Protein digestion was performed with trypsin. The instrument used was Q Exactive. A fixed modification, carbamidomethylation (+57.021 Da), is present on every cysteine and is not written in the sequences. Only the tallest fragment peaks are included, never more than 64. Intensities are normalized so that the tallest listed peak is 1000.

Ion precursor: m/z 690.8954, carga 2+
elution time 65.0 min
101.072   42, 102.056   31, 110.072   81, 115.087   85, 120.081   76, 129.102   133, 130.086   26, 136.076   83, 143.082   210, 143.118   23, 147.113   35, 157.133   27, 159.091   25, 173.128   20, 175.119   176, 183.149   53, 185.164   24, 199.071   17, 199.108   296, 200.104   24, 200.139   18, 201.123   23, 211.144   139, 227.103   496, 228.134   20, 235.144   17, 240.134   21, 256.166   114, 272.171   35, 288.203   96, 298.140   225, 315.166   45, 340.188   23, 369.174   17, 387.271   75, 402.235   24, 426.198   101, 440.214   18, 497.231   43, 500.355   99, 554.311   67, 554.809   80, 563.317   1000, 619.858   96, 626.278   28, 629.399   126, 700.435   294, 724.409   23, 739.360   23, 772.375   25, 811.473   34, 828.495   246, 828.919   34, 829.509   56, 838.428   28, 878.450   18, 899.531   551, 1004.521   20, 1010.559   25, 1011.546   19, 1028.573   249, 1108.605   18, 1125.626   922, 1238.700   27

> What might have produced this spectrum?
AALPEAQAELVLR (very strong, 99%)

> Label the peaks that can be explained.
[(175.12, "y1"), (288.20, "y2"), (387.27, "y3"), (500.36, "y4"), (629.40, "y5"), (700.44, "y6"), (828.50, "y7"), (899.53, "y8"), (1028.57, "y9"), (1125.63, "y10"), (563.32, "y10 2+"), (1238.70, "y11"), (619.86, "y11 2+"), (143.08, "b2"), (256.17, "b3"), (811.47, "y7-NH3"), (1010.56, "y9-H2O"), (1011.55, "y9-NH3"), (1108.61, "y10-NH3"), (554.31, "y10-H2O 2+"), (554.81, "y10-NH3 2+"), (115.09, "a2"), (183.15, "internal LP-CO"), (199.11, "internal PE-CO"), (200.10, "internal AQ"), (211.14, "internal LP"), (227.10, "internal PE"), (298.14, "internal PEA"), (340.19, "internal LPE"), (426.20, "internal PEAQ"), (626.28, "internal PEAQAE"), (101.07, "imm(Q)"), (102.06, "imm(E)")]

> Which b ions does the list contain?
b2 and b3.

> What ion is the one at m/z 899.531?
The signal at m/z 899.531 is annotated y8: the last 8 residues (AQAELVLR), charge 1+.

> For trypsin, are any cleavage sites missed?
No, none.